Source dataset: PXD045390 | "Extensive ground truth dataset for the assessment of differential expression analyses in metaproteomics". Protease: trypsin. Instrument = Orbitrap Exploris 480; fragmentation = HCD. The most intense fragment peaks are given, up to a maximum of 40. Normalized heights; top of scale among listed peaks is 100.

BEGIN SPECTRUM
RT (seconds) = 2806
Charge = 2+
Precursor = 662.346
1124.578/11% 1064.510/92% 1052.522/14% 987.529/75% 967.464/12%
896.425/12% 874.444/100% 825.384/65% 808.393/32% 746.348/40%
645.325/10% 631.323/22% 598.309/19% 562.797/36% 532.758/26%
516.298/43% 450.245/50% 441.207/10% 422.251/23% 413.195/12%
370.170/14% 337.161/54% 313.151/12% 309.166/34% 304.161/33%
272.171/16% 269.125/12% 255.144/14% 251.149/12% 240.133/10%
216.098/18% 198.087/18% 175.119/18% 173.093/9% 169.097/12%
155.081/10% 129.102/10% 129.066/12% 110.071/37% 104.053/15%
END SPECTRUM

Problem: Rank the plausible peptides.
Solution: GAAHLKDDIMPR (prob. 99%)

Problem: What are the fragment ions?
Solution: {"104.053": "M immonium", "110.071": "H immonium", "129.066": "b2", "175.119": "y1", "251.149": "internal HL", "255.144": "y2-NH3", "272.171": "y2", "309.166": "a4", "337.161": "b4", "422.251": "a5", "450.245": "b5", "516.298": "y4", "562.797": "y9²⁺", "598.309": "y10²⁺", "631.323": "y5", "746.348": "y6", "808.393": "b8", "874.444": "y7", "987.529": "y8", "1052.522": "b10", "1124.578": "y9"}
Probable co-eluting peptide: AGSATATAGTMPAAPAHTDER, charge 3, m/z 661.98; its peaks: b3 216.098, y2 304.161, y7 825.384, y8 896.425, y9 967.464, y10 1064.510